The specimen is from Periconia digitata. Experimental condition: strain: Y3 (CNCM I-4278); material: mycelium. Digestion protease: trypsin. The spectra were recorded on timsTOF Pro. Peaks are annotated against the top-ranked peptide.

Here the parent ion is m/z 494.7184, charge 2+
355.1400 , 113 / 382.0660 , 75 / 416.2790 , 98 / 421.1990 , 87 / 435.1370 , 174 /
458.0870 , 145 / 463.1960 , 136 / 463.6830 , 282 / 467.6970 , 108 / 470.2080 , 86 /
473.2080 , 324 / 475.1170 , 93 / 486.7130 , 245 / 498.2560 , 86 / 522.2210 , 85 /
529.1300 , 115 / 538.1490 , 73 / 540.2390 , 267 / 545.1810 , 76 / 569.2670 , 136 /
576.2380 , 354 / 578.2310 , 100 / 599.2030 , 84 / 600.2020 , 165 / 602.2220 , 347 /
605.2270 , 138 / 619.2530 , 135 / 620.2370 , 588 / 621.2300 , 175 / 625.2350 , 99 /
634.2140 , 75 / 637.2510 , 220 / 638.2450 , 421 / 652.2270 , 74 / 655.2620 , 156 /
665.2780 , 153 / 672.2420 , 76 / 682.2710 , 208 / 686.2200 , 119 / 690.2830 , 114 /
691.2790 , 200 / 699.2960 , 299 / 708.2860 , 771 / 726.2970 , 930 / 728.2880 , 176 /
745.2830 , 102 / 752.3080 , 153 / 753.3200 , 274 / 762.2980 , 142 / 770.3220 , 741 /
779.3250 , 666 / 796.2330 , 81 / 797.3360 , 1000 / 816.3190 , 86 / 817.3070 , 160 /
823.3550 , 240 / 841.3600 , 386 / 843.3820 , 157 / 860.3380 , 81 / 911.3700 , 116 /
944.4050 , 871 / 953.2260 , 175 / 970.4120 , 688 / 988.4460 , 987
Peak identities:
b4 458.0870
b5 529.1300
y7-H2O 752.3080
y7 770.3220
y8-H2O 823.3550
y8 841.3600
Possible sequences:
* FAADAVTLK plus an iron(III) ion in place of three protons (+52.911 Da), site not determined [0.40]
Precursor neutral mass: 987.422 Da